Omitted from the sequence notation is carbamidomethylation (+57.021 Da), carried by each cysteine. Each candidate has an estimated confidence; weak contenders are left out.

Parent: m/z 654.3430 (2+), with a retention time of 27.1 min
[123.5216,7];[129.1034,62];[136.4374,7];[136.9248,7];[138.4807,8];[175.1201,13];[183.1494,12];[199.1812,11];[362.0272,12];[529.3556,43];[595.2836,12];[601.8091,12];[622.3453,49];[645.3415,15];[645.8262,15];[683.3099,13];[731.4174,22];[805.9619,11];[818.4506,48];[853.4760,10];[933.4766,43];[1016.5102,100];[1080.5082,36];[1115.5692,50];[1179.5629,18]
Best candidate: KVM[Oxidation]DSSDQLIR
Est. probability: 99%
Modified residues: oxidation on M3
Explained intensity: 71%
Neutral mass: 1306.671 Da
Ion assignments: 1016.5102 -> y9-CH4SO+, 1115.5692 -> b10-H2O+, 622.3453 -> precursor-CH4SO++, 818.4506 -> y7+, 933.4766 -> y8+, 529.3556 -> y4+, 1080.5082 -> y9+, 731.4174 -> y6+, 1179.5629 -> y10+, 645.3415 -> precursor-H2O++, 645.8262 -> precursor-NH3++, 175.1201 -> y1+

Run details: The digest was prepared with trypsin. The spectra come from Orbitrap Fusion Lumos, and fragmentation was by HCD.